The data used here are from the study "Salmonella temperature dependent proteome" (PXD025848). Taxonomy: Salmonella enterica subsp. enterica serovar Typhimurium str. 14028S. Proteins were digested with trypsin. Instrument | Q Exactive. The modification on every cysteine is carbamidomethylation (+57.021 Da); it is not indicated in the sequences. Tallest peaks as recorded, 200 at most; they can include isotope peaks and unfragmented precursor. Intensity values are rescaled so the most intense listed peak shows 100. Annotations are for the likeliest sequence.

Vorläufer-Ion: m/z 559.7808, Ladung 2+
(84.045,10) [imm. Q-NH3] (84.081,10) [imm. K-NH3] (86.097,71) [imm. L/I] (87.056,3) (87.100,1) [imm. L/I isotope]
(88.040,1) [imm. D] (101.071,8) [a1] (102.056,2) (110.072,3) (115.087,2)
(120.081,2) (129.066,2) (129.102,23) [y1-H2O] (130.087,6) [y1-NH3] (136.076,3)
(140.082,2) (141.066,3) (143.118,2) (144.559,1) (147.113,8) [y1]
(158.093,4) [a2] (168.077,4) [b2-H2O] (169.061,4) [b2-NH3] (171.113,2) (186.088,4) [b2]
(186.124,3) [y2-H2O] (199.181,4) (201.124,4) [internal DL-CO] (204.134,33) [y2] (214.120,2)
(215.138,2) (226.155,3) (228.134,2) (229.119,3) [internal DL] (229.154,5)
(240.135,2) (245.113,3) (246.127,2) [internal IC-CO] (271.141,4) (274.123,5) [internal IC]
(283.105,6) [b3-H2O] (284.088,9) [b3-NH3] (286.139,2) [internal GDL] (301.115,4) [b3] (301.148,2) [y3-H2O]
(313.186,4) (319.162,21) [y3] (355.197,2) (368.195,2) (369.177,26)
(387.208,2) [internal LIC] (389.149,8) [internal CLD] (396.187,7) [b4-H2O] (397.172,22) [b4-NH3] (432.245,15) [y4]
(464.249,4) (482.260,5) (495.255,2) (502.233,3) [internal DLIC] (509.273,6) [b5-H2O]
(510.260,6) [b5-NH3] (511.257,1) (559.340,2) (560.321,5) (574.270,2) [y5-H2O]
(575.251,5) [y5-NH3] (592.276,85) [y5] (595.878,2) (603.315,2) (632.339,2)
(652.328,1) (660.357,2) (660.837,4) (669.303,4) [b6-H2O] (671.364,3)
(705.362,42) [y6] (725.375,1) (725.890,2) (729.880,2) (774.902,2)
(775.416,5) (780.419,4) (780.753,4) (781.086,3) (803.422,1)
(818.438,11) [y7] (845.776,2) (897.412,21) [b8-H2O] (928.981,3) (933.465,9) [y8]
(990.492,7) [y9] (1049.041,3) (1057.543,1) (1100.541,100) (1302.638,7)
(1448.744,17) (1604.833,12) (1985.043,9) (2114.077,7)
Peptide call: QGDLICLDGK - very high
PTMs: only the fixed ones
Molecular formula: C46H79N13O17S
Precursor mass error: +2.9 ppm
Precursor neutral mass: 1117.547 Da